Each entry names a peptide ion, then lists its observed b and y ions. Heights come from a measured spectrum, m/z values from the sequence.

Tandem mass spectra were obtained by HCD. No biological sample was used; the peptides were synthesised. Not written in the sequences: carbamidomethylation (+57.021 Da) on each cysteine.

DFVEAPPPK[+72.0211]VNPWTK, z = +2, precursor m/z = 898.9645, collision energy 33
m/z = 147.113 | ab = 13.7 | assignment = y1
m/z = 248.160 | ab = 12.7 | assignment = y2
m/z = 263.103 | ab = 100.0 | assignment = b2
m/z = 362.171 | ab = 45.0 | assignment = b3
m/z = 491.214 | ab = 19.7 | assignment = b4
m/z = 521.290 | ab = 8.8 | assignment = y8++
m/z = 531.293 | ab = 22.1 | assignment = y4
m/z = 562.251 | ab = 13.2 | assignment = b5
m/z = 569.816 | ab = 36.4 | assignment = y9++
m/z = 645.336 | ab = 14.9 | assignment = y5
m/z = 744.404 | ab = 7.7 | assignment = y6
m/z = 1041.573 | ab = 26.8 | assignment = y8
m/z = 1138.625 | ab = 42.6 | assignment = y9
m/z = 1235.678 | ab = 92.8 | assignment = y10
m/z = 1306.715 | ab = 8.7 | assignment = y11

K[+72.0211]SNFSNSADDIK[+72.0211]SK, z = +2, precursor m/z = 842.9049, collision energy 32
m/z = 147.113 | ab = 18.7 | assignment = y1
m/z = 234.145 | ab = 76.4 | assignment = y2
m/z = 288.155 | ab = 84.0 | assignment = b2
m/z = 402.198 | ab = 98.1 | assignment = b3
m/z = 434.261 | ab = 94.9 | assignment = y3
m/z = 547.345 | ab = 43.8 | assignment = y4
m/z = 549.267 | ab = 48.3 | assignment = b4
m/z = 636.299 | ab = 9.8 | assignment = b5
m/z = 642.309 | ab = 1.9 | assignment = y11++
m/z = 662.372 | ab = 26.0 | assignment = y5
m/z = 750.342 | ab = 7.3 | assignment = b6
m/z = 777.399 | ab = 19.6 | assignment = y6
m/z = 837.374 | ab = 2.5 | assignment = b7
m/z = 848.436 | ab = 35.7 | assignment = y7
m/z = 935.468 | ab = 54.2 | assignment = y8
m/z = 1023.438 | ab = 0.9 | assignment = b9
m/z = 1049.511 | ab = 46.6 | assignment = y9
m/z = 1136.543 | ab = 100.0 | assignment = y10
m/z = 1138.465 | ab = 3.0 | assignment = b10
m/z = 1251.549 | ab = 5.0 | assignment = b11
m/z = 1283.611 | ab = 25.5 | assignment = y11
m/z = 1397.654 | ab = 31.1 | assignment = y12
m/z = 1484.686 | ab = 15.1 | assignment = y13
m/z = 1538.697 | ab = 2.4 | assignment = b13

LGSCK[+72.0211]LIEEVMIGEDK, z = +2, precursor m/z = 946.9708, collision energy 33
m/z = 147.113 | ab = 26.7 | assignment = y1
m/z = 171.113 | ab = 23.1 | assignment = b2
m/z = 258.145 | ab = 15.5 | assignment = b3
m/z = 262.140 | ab = 55.0 | assignment = y2
m/z = 391.182 | ab = 12.4 | assignment = y3
m/z = 418.175 | ab = 23.6 | assignment = b4
m/z = 448.204 | ab = 100.0 | assignment = y4
m/z = 561.288 | ab = 56.0 | assignment = y5
m/z = 692.328 | ab = 43.1 | assignment = y6
m/z = 791.397 | ab = 15.9 | assignment = y7
m/z = 920.439 | ab = 11.0 | assignment = y8
m/z = 1049.482 | ab = 33.6 | assignment = y9
m/z = 1162.566 | ab = 33.7 | assignment = y10
m/z = 1275.650 | ab = 17.9 | assignment = y11
m/z = 1475.766 | ab = 4.5 | assignment = y12

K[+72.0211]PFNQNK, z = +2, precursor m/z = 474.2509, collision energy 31
m/z = 147.113 | ab = 26.4 | assignment = y1
m/z = 261.156 | ab = 10.2 | assignment = y2
m/z = 298.176 | ab = 20.1 | assignment = b2
m/z = 325.666 | ab = 2.6 | assignment = y5++
m/z = 374.193 | ab = 65.1 | assignment = y6++
m/z = 389.214 | ab = 8.8 | assignment = y3
m/z = 401.198 | ab = 4.5 | assignment = b6++
m/z = 445.245 | ab = 24.0 | assignment = b3
m/z = 503.257 | ab = 18.6 | assignment = y4
m/z = 559.287 | ab = 14.3 | assignment = b4
m/z = 650.326 | ab = 46.6 | assignment = y5
m/z = 687.346 | ab = 9.2 | assignment = b5
m/z = 747.378 | ab = 100.0 | assignment = y6
m/z = 801.389 | ab = 7.4 | assignment = b6

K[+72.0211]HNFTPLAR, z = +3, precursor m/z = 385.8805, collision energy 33
m/z = 175.119 | ab = 42.1 | assignment = y1
m/z = 226.616 | ab = 2.7 | assignment = b3++
m/z = 228.650 | ab = 12.6 | assignment = y4++
m/z = 246.156 | ab = 15.4 | assignment = y2
m/z = 338.182 | ab = 60.0 | assignment = b2
m/z = 350.674 | ab = 1.0 | assignment = b5++
m/z = 359.240 | ab = 25.1 | assignment = y3
m/z = 452.225 | ab = 37.3 | assignment = b3
m/z = 456.293 | ab = 100.0 | assignment = y4
m/z = 599.294 | ab = 9.5 | assignment = b4

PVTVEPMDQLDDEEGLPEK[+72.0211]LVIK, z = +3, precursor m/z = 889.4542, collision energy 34
m/z = 147.113 | ab = 12.0 | assignment = y1
m/z = 197.128 | ab = 9.0 | assignment = b2
m/z = 260.197 | ab = 7.0 | assignment = y2
m/z = 298.176 | ab = 15.4 | assignment = b3
m/z = 359.265 | ab = 6.2 | assignment = y3
m/z = 397.245 | ab = 7.9 | assignment = b4
m/z = 449.784 | ab = 34.3 | assignment = y7++
m/z = 472.349 | ab = 8.3 | assignment = y4
m/z = 506.326 | ab = 1.0 | assignment = y8++
m/z = 526.287 | ab = 34.6 | assignment = b5
m/z = 623.340 | ab = 4.2 | assignment = b6
m/z = 672.465 | ab = 10.2 | assignment = y5
m/z = 754.380 | ab = 7.8 | assignment = b7
m/z = 801.508 | ab = 4.6 | assignment = y6
m/z = 869.407 | ab = 8.7 | assignment = b8
m/z = 898.561 | ab = 100.0 | assignment = y7
m/z = 997.466 | ab = 12.7 | assignment = b9
m/z = 1011.645 | ab = 6.5 | assignment = y8
m/z = 1068.666 | ab = 22.4 | assignment = y9
m/z = 1110.550 | ab = 5.8 | assignment = b10
m/z = 1197.709 | ab = 6.9 | assignment = y10
m/z = 1225.577 | ab = 6.2 | assignment = b11
m/z = 1340.604 | ab = 5.1 | assignment = b12
m/z = 1441.778 | ab = 1.9 | assignment = y12
m/z = 1469.646 | ab = 2.5 | assignment = b13
m/z = 1556.805 | ab = 3.1 | assignment = y13
m/z = 1655.710 | ab = 2.6 | assignment = b15

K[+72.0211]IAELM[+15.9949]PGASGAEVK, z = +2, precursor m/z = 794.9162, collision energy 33
m/z = 147.113 | ab = 6.3 | assignment = y1
m/z = 246.181 | ab = 6.7 | assignment = y2
m/z = 314.207 | ab = 28.2 | assignment = b2
m/z = 375.224 | ab = 2.2 | assignment = y3
m/z = 385.245 | ab = 23.5 | assignment = b3
m/z = 408.217 | ab = 1.8 | assignment = y9++
m/z = 446.261 | ab = 2.3 | assignment = y4
m/z = 503.282 | ab = 6.8 | assignment = y5
m/z = 514.287 | ab = 14.2 | assignment = b4
m/z = 590.314 | ab = 12.4 | assignment = y6
m/z = 627.371 | ab = 3.4 | assignment = b5
m/z = 661.352 | ab = 3.5 | assignment = y7
m/z = 718.373 | ab = 6.7 | assignment = y8
m/z = 774.407 | ab = 2.7 | assignment = b6
m/z = 815.426 | ab = 100.0 | assignment = y9
m/z = 928.481 | ab = 0.8 | assignment = b8
m/z = 962.461 | ab = 19.9 | assignment = y10
m/z = 1075.545 | ab = 13.9 | assignment = y11
m/z = 1204.588 | ab = 8.3 | assignment = y12
m/z = 1275.625 | ab = 26.0 | assignment = y13
m/z = 1388.709 | ab = 2.6 | assignment = y14

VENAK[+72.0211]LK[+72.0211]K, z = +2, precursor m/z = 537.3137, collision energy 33
m/z = 147.113 | ab = 31.7 | assignment = y1
m/z = 229.118 | ab = 53.2 | assignment = b2
m/z = 330.718 | ab = 1.1 | assignment = y4++
m/z = 343.161 | ab = 12.9 | assignment = b3
m/z = 347.229 | ab = 53.6 | assignment = y2
m/z = 366.237 | ab = 3.9 | assignment = y5++
m/z = 414.198 | ab = 4.5 | assignment = b4
m/z = 423.258 | ab = 2.7 | assignment = y6++
m/z = 460.313 | ab = 39.8 | assignment = y3
m/z = 614.314 | ab = 2.0 | assignment = b5
m/z = 660.429 | ab = 39.0 | assignment = y4
m/z = 727.398 | ab = 1.5 | assignment = b6
m/z = 731.466 | ab = 34.5 | assignment = y5
m/z = 845.509 | ab = 100.0 | assignment = y6
m/z = 927.515 | ab = 6.5 | assignment = b7
m/z = 974.552 | ab = 43.4 | assignment = y7